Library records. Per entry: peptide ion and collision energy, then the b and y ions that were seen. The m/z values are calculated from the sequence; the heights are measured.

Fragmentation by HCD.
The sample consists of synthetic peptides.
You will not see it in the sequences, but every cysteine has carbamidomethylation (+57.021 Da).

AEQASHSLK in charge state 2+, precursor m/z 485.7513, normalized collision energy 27
147.113 50 y1
201.087 63 b2
260.197 3 y2
329.146 22 b3
347.229 15 y3
385.711 64 y7^2
400.183 8 b4
450.233 32 y8^2
484.288 10 y4
571.320 46 y5
642.357 90 y6
770.416 100 y7
824.390 13 b8

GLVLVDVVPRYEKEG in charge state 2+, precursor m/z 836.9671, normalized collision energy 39
171.113 50 b2
270.181 100 b3
333.177 5 y3
383.265 12 b4
462.219 1 y4
482.334 2 b5
597.361 2 b6
625.283 2 y5
702.380 1 y12^2
781.384 2 y6
878.437 45 y7
977.505 21 y8
1076.573 46 y9
1191.600 52 y10
1290.669 36 y11
1403.753 19 y12
1502.821 2 y13

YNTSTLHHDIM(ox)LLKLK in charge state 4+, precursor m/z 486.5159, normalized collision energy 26
147.113 8 y1
260.197 10 y2
278.114 41 b2
307.734 1 y5^2
376.227 5 y9^3
379.161 4 b3
381.251 6 y6^2
388.292 11 y3
421.913 2 y10^3
437.793 8 y7^2
443.868 4 b11^3
459.608 2 y11^3
493.290 12 y12^3
495.307 4 y8^2
501.376 14 y4
522.301 31 y13^3
555.983 100 y14^3
563.836 22 y9^2
567.241 1 b5
591.781 2 b10^2
593.998 41 y15^3
599.650 1 b15^3
614.460 17 y5
632.366 20 y10^2
665.298 6 b11^2
688.908 11 y11^2
739.432 28 y12^2
761.495 11 y6
782.948 46 y13^2
833.471 4 y14^2
874.579 3 y7
989.606 4 y8
1126.665 2 y9

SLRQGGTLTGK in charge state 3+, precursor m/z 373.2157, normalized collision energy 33
147.113 67 y1
179.116 6 b3^2
201.123 16 b2
204.134 94 y2
305.182 100 y3
357.224 19 b3
418.266 16 y4
485.283 7 b4
515.804 10 y10^2
519.314 7 y5
599.326 25 b6
700.374 10 b7